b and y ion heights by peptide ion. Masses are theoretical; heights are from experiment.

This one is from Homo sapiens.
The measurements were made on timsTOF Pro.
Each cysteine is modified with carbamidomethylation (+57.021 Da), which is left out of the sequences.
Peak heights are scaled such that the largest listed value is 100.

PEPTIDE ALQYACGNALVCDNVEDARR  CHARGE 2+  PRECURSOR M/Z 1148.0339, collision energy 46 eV
402.257 70 y3
859.438 100 y7
949.420 97 b9
1134.496 72 y9
1161.572 75 b11

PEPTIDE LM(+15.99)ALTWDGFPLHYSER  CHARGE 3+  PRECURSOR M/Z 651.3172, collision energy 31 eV
261.127 57 b2
304.162 75 y2
332.164 54 b3
391.194 60 y3
451.230 100 y7 2+
524.764 69 y8 2+
553.275 96 y9 2+
554.257 33 y4
691.316 71 y5
703.828 87 y11 2+
781.379 22 b13 2+
804.400 25 y6
810.894 99 y13 2+
846.412 46 y14 2+
847.402 82 b7
901.453 55 y7
919.930 55 y15 2+
1051.492 54 b9
1105.542 63 y9
1220.569 29 y10

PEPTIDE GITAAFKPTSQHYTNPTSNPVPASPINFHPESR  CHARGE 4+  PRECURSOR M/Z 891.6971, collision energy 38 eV
262.151 43 y2
414.235 35 b5
488.246 41 y4
548.780 21 y9 2+
561.303 43 b6
592.296 44 y10 2+
620.328 100 b12 2+
625.305 37 y5
627.815 57 y11 2+
676.341 38 y12 2+
689.398 39 b7
772.374 39 y6
774.402 50 y14 2+
786.451 43 b8
809.405 43 b15 2+
886.417 25 y7
973.990 59 y18 2+
1008.992 26 b19 2+
1031.011 45 y19 2+
1096.553 42 y9
1107.053 22 b21 2+
1234.614 10 b24 2+
1254.623 43 y11
1351.675 46 y12

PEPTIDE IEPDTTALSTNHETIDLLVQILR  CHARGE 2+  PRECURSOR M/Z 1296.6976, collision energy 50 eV
628.414 86 y5
728.346 66 b7
741.498 34 y6
841.430 66 b8
854.582 14 y7
969.609 62 y8
1082.693 100 y9
1183.741 37 y10
1563.885 60 y13

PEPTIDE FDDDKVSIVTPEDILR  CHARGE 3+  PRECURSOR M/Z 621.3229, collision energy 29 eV
263.103 23 b2
288.203 26 y2
371.708 52 y6 2+
378.130 20 b3
401.287 15 y3
422.232 48 y7 2+
460.722 34 b8 2+
471.766 4 y8 2+
493.157 9 b4
510.256 40 b9 2+
516.314 19 y4
560.780 26 b10 2+
609.306 19 b11 2+
621.251 23 b5
645.357 26 y5
720.320 23 b6
742.409 100 y6
800.433 29 y14 2+
807.352 43 b7
843.457 22 y7
857.947 12 y15 2+
920.436 26 b8
942.525 17 y8
1019.504 30 b9
1120.552 18 b10
1142.642 4 y10

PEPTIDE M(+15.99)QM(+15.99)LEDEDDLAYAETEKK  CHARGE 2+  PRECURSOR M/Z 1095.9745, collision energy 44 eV
275.208 55 y2
423.137 25 b3
505.298 54 y4
536.221 67 b4
634.341 100 y5
665.263 48 b5
705.378 42 y6
780.290 43 b6
868.441 49 y7
909.333 38 b7
939.478 32 y8
1024.360 54 b8
1052.562 10 y9
1139.387 55 b9
1282.616 23 y11
1323.508 74 b11
1411.659 47 y12
1526.686 10 y13
1557.608 20 b13
1655.728 60 y14

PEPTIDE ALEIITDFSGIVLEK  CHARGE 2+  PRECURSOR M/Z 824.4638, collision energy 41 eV
276.155 9 y2
314.171 100 b3
389.239 25 y3
427.255 63 b4
488.308 41 y4
540.339 30 b5
601.392 25 y5
641.387 15 b6
658.413 16 y6
745.445 10 y7
756.414 12 b7
892.514 17 y8
903.482 8 b8
990.514 6 b9
1007.541 14 y9
1108.589 36 y10
1221.672 9 y11
1334.757 10 y12

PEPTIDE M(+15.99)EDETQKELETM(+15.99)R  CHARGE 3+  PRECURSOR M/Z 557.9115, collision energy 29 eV
277.085 82 b2
322.154 73 y2
392.112 38 b3
423.202 74 y3
461.737 78 y7 2+
504.203 67 b8 2+
521.155 67 b4
552.245 100 y4
576.290 88 y9 2+
622.203 58 b5
640.811 55 y10 2+
665.329 86 y5
698.325 87 y11 2+
750.261 27 b6
762.846 70 y12 2+
794.371 93 y6
922.466 25 y7
1007.399 11 b8
1050.525 54 y8

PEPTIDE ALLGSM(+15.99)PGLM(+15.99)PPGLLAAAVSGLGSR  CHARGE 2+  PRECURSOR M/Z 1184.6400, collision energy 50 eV
432.257 73 y4
489.278 32 y5
576.310 53 y6
589.301 73 b6
675.378 88 y7
746.416 93 y8
856.460 100 b9
1003.495 45 b10
1365.785 13 y15